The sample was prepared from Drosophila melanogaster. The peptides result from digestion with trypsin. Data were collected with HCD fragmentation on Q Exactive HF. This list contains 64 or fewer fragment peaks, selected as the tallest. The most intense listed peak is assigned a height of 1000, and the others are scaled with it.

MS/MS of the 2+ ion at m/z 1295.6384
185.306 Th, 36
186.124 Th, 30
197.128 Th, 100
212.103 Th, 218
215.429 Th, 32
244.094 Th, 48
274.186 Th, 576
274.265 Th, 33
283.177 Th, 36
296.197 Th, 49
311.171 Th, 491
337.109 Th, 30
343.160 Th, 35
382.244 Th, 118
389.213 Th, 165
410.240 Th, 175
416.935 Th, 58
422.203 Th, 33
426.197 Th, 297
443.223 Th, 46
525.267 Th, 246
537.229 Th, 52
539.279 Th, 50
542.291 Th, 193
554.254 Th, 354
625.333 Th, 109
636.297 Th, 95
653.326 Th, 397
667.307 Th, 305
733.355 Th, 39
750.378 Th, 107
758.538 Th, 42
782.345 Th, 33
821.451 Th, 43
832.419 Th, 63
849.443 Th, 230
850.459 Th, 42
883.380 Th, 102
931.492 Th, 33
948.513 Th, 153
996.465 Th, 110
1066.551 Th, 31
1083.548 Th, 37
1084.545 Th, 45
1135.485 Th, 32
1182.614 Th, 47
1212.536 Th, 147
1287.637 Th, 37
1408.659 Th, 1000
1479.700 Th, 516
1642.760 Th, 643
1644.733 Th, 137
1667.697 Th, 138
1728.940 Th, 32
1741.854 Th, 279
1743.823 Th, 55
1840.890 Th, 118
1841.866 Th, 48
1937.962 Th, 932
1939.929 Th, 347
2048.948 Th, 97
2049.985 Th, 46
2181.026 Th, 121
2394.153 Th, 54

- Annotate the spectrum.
  m/z 1408.659: y12
m/z 1937.962: y17
m/z 1642.760: y14
m/z 274.186: y2
m/z 1479.700: y13
m/z 311.171: b3
m/z 653.326: b6
m/z 554.254: int PNVDQ
m/z 667.307: y5
m/z 426.197: int PNVD
m/z 525.267: b5
m/z 849.443: b8
m/z 212.103: int PN
m/z 410.240: b4
m/z 389.213: y3
m/z 948.513: b9
m/z 1212.536: y10
m/z 2181.026: y19
m/z 1840.890: y16
m/z 382.244: a4
m/z 996.465: y8
m/z 625.333: a6
m/z 750.378: b7
m/z 883.380: y7
m/z 197.128: b2
m/z 636.297: b6-17
m/z 832.419: b8-17
m/z 2394.153: y21
m/z 296.197: int PVV
m/z 244.094: int DQ
m/z 1182.614: b11
m/z 821.451: a8
m/z 733.355: b7-17
m/z 283.177: a3
m/z 343.160: int VDQ
m/z 931.492: b9-17

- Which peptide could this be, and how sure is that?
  {"VPNVDQPVVYAPVSELTDYDDVR": 0.99}

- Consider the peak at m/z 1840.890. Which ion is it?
  What appears at m/z 1840.890 is y16, namely the last 16 residues (VVYAPVSELTDYDDVR), charge 1+.

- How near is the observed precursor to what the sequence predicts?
  m/z calculated: 1295.6372. Resulting error: +0.9 ppm.

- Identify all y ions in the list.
  y2, y3, y5, y7, y8, y10, y12, y13, y14, y16, y17, y19 and y21.